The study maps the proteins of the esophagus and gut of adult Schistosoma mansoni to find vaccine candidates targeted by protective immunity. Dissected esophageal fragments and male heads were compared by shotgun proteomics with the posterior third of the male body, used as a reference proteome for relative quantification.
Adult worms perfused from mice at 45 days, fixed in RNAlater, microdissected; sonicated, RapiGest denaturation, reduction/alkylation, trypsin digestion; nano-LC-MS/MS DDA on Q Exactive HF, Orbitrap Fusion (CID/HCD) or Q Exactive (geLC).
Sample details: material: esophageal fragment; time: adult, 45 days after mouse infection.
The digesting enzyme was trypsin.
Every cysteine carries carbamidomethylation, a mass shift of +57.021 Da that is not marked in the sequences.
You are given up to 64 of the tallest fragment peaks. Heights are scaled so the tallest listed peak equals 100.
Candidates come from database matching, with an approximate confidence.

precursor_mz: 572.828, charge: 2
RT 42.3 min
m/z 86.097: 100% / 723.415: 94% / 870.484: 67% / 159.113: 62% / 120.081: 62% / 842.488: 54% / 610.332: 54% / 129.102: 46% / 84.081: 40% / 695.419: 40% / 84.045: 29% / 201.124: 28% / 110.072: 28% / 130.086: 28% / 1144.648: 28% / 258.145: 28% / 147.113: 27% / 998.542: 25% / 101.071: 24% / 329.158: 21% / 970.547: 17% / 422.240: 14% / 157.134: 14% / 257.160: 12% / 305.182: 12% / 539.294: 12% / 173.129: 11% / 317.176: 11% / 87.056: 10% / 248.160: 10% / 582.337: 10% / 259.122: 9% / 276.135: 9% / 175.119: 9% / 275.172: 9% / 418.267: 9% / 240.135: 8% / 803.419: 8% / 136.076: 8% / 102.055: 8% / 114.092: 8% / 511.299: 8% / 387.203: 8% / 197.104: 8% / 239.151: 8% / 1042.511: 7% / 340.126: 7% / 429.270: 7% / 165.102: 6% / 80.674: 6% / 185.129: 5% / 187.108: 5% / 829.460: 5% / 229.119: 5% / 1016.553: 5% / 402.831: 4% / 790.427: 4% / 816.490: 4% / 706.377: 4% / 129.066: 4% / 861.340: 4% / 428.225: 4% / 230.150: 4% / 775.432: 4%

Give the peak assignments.
- 147.113: y1
- 275.172: y2
- 422.240: y3
- 816.490: y7
- 329.158: b3
- 539.294: b5
- 610.332: b6
- 723.415: b7
- 870.484: b8
- 998.542: b9
- 129.102: y1-H2O
- 130.086: y1-NH3
- 257.160: y2-H2O
- 258.145: y2-NH3
- 197.104: b2-NH3
- 511.299: a5
- 582.337: a6
- 695.419: a7
- 842.488: a8
- 970.547: a9
- 1144.648: prec
- 157.134: internal IA-CO
- 185.129: internal IA
- 276.135: internal FQ
- 84.045: Q-NH3 immonium
- 84.081: K-NH3 immonium
- 86.097: L/I immonium
- 101.071: Q immonium
- 120.081: F immonium

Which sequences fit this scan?
#1 GRDPIALFQK (prob. 0.99)

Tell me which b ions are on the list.
b3, b5, b6, b7, b8 and b9.

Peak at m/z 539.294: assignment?
The ion b5 gives the peak at m/z 539.294; it corresponds to the first 5 residues (GRDPI), charge 1+.

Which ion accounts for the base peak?
m/z 86.097 is assigned as L/I immonium, that is, the immonium ion of leucine or isoleucine.